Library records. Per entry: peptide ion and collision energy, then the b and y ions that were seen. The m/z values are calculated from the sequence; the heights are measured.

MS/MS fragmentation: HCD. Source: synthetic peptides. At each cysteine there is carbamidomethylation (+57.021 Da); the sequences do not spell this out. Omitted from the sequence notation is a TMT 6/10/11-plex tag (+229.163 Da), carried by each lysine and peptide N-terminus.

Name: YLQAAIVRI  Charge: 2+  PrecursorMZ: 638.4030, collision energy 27
288.203 12 y2
387.271 9 y3
393.234 49 b1
506.318 24 b2
571.393 9 y5
572.856 100 b8²⁺
642.430 20 y6
705.413 13 b4
770.488 26 y7
776.450 42 b5
883.572 35 y8
889.534 26 b6
988.603 15 b7

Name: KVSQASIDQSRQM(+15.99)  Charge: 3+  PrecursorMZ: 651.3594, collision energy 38
166.053 21 y1
294.218 32 b1²⁺
343.752 26 b2²⁺
387.268 37 b3²⁺
451.297 58 b4²⁺
486.816 53 b5²⁺
530.332 68 b6²⁺
586.874 16 b7²⁺
644.387 100 b8²⁺
665.304 21 y5
708.417 16 b9²⁺
751.933 16 b10²⁺
780.331 11 y6

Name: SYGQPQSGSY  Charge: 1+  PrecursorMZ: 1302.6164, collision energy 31
317.202 11 b1
480.266 14 b2
537.287 21 b3
638.278 32 y6
665.346 100 b4
762.398 4 b5
890.457 27 b6
977.489 15 b7
986.421 2 y9
1034.510 10 b8
1121.542 10 b9

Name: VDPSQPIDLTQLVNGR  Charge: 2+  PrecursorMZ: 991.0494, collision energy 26
175.119 2 y1
232.140 2 y2
329.239 11 b1
346.183 3 y3
444.266 100 b2
541.318 2 b3
558.336 2 y5
628.350 2 b4
686.394 1 y6
756.409 16 b5
769.420 3 y14²⁺
826.934 2 y15²⁺
900.526 22 y8
966.546 3 b7
1015.553 3 y9
1081.573 18 b8
1194.657 3 b9
1225.690 14 y11
1295.704 1 b10
1353.749 2 y12
1537.833 56 y14
1635.916 2 b13
1652.860 6 y15

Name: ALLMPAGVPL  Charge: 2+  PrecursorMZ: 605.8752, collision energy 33
229.155 100 y2
301.207 2 b1
414.291 4 b2
527.375 17 b3
658.416 47 b4
826.506 4 b6
883.527 37 b7
982.596 30 b8

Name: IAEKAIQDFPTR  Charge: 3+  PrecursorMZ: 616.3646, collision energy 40
175.119 29 y1
276.167 2 y2
343.254 15 b1
373.219 12 y3
414.291 8 b2
450.800 13 b4²⁺
486.318 24 b5²⁺
520.288 100 y4
542.860 17 b6²⁺
606.889 9 b7²⁺
635.315 4 y5
652.880 5 y9²⁺
664.403 83 b8²⁺
717.401 2 y10²⁺
737.937 7 b9²⁺
752.920 12 y11²⁺
763.373 6 y6
836.987 5 b11²⁺
876.457 5 y7
900.592 2 b4
947.495 7 y8
971.629 1 b5
1084.713 1 b6

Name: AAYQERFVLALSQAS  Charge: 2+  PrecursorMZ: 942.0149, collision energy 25
301.207 7 b1
305.146 6 y3
372.244 6 b2
392.178 8 y4
505.262 3 y5
535.308 4 b3
576.299 4 y6
597.827 2 b8²⁺
654.369 7 b9²⁺
663.366 1 b4
689.383 4 y7
689.888 14 b10²⁺
746.430 33 b11²⁺
789.946 16 b12²⁺
792.409 5 b5
853.975 52 b13²⁺
889.494 100 b14²⁺
948.510 2 b6
1091.621 2 y10
1194.647 4 b8
1307.731 4 b9
1378.768 3 b10
1491.852 4 b11
1578.884 2 b12

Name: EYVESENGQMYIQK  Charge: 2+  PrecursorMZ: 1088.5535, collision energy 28
359.213 66 b1
376.276 86 y1
504.334 100 y2
522.276 60 b2
617.418 57 y3
621.345 65 b3
750.387 79 b4
780.482 44 y4
837.419 23 b5
911.522 36 y5
966.462 41 b6
1039.581 11 y6
1096.602 29 y7
1137.526 14 b8
1210.645 33 y8
1265.585 22 b9
1339.688 12 y9
1396.625 25 b10
1426.720 35 y10
1555.762 20 y11
1559.689 20 b11
1654.831 9 y12
1672.773 7 b12

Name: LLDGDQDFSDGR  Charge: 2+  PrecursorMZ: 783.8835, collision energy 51
175.119 27 y1
232.140 100 y2
343.254 37 b1
347.167 3 y3
434.199 3 y4
456.338 11 b2
571.365 19 b3
581.268 11 y5
628.387 7 b4
743.414 12 b5
824.353 1 y7
986.499 2 b7

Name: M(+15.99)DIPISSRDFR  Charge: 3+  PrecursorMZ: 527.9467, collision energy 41
175.119 18 y1
297.161 1 y4²⁺
322.187 100 y2
340.677 1 y5²⁺
377.206 2 b1
384.193 1 y6²⁺
437.214 3 y3
489.262 11 y8²⁺
492.233 10 b2
545.804 15 y9²⁺
603.317 4 y10²⁺
605.317 6 b3
630.826 2 b9²⁺
680.347 3 y5
767.379 2 y6
880.464 2 y7
977.516 5 y8

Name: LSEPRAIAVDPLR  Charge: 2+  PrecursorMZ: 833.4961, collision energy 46
175.119 77 y1
288.203 4 y2
343.254 15 b1
385.256 100 y3
430.286 14 b2
534.324 1 b8²⁺
554.335 1 y10²⁺
559.329 22 b3
641.372 5 b10²⁺
656.382 1 b4
812.483 2 b5
854.509 1 y8
1067.641 1 b8
1166.709 2 b9
1281.736 5 b10

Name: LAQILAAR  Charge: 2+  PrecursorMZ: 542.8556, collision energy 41
175.119 67 y1
246.156 6 y2
272.184 2 y5²⁺
317.193 7 y3
343.254 26 b1
414.291 24 b2
430.277 8 y4
542.350 90 b3
543.361 100 y5
655.434 65 b4
671.420 9 y6
742.457 30 y7
768.518 26 b5
839.555 14 b6

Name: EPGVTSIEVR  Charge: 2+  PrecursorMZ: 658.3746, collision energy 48
175.119 95 y1
274.187 100 y2
302.177 3 y5²⁺
359.213 86 b1
403.230 7 y3
456.266 6 b2
513.287 39 b3
516.314 4 y4
603.346 6 y5
612.355 21 b4
704.394 5 y6
713.403 11 b5
800.435 13 b6
803.462 1 y7
860.484 5 y8
913.519 5 b7
957.536 24 y9